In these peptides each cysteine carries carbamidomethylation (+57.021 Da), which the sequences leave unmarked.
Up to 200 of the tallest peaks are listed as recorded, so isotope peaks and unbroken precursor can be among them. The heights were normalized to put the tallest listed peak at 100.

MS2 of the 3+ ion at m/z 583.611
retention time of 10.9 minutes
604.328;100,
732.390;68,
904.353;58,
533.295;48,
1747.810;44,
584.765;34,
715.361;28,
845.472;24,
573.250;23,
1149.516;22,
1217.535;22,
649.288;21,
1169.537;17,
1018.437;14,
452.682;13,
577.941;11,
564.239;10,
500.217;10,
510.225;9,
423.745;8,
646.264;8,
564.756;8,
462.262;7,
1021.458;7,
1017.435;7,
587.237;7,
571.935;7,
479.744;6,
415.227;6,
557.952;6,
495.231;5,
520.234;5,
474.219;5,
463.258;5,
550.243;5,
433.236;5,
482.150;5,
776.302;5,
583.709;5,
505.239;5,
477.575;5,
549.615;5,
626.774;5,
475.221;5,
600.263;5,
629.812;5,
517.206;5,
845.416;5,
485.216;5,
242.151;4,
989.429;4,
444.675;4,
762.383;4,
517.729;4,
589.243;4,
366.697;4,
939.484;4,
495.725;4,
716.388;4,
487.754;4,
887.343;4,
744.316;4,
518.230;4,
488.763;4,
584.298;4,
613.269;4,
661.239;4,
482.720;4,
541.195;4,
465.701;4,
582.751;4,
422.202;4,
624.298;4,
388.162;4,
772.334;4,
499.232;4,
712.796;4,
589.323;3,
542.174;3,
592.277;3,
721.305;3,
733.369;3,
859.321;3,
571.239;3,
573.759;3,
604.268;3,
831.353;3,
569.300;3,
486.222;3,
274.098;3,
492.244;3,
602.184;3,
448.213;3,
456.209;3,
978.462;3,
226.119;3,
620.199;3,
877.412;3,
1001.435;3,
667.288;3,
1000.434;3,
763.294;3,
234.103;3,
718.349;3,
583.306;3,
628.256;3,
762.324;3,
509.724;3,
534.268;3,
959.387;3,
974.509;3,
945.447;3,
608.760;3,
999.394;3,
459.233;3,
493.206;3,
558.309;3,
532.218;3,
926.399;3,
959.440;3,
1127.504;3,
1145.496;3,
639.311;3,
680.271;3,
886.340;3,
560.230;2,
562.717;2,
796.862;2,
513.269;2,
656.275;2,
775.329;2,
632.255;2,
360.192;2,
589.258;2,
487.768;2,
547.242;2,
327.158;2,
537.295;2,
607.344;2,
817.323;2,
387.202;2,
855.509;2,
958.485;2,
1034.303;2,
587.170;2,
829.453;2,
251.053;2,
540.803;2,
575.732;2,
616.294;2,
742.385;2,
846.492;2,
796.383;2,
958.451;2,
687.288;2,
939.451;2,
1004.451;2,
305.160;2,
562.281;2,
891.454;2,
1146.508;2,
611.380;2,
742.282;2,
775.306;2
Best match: SKEEN(deam)GEELQAASEVK (prob. 99%)
Intensity explained: 44%
Bond coverage: 9 of 15
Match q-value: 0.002
Source protein: Nucleolar protein 56-like (LOC107763939, A0AC58TBR4)
Position in protein: 519-534
Order not shown by the fragments: S1-E4, S13-K16
Identified fragments:
- 242.151: internal-LQ
- 366.697: y7^2+
- 388.162: b7^2+
- 452.682: b8^2+
- 456.209: b4-H2O
- 462.262: y4
- 474.219: b4
- 487.754: y9^2+
- 500.217: b9-H2O^2+
- 533.295: y5
- 564.239: b10-H2O^2+
- 571.239: b5-H2O
- 573.250: b10^2+
- 577.941: prec-NH3^3+
- 589.243: b5
- 600.263: b11-NH3^2+
- 604.328: y6
- 608.760: b11^2+
- 628.256: b6-H2O
- 646.264: b6
- 715.361: y7-NH3
- 732.390: y7
- 775.306: b7
- 845.472: y8
- 886.340: b8-H2O
- 904.353: b8
- 974.509: y9
- 1017.435: b9
- 1127.504: b10-H2O
- 1145.496: b10
- 1146.508: b10 isotope

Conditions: Sample organism: Nicotiana benthamiana. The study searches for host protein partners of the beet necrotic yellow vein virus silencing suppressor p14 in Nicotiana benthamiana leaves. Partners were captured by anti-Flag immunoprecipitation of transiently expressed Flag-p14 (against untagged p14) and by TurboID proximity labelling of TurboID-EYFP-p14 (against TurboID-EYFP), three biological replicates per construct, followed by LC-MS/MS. Sample conditions: material: leaf; treatment: TurboID-EYFP-p14 (bait); extract: streptavidin enrichment of biotinylated proteins; dose: 200 µM biotin; time: 40 h post-infiltration plus 6 h biotin; method: timsTOF Pro 2, DDA. The enzyme used for digestion was trypsin.